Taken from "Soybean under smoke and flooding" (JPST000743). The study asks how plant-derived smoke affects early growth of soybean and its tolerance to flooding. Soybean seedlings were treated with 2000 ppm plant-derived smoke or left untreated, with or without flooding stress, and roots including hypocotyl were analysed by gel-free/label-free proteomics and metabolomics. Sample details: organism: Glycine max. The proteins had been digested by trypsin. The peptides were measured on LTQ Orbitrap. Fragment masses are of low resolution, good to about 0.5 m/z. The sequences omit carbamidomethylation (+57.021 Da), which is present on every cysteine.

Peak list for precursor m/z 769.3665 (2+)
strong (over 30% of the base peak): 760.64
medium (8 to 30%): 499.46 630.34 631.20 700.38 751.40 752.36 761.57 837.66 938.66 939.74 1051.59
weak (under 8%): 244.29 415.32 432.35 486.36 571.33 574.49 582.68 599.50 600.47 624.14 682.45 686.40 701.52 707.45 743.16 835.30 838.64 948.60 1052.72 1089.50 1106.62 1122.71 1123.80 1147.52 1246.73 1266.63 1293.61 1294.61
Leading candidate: QYVAQLQQM[Oxidation]CPR [99%]
Calculated mass: 1536.7177 Da
Precursor mass error: +0.5 ppm
Matched intensity: 40%
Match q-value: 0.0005
Observed mass: 1536.718 Da
Stretches of unproven order: Q1-Y2, A4-Q5, Q8-M9, P11-R12
Assignments: y3 at 432.35, y5 at 707.45, y6 at 835.30, y7 at 948.60, y9 at 1147.52, y9^2+ at 574.49, y10 at 1246.73, b9 at 1106.62, b10 at 1266.63, y3-17 at 415.32, b6-17 at 686.40, b9-17 at 1089.50, precursor-18^2+ at 760.64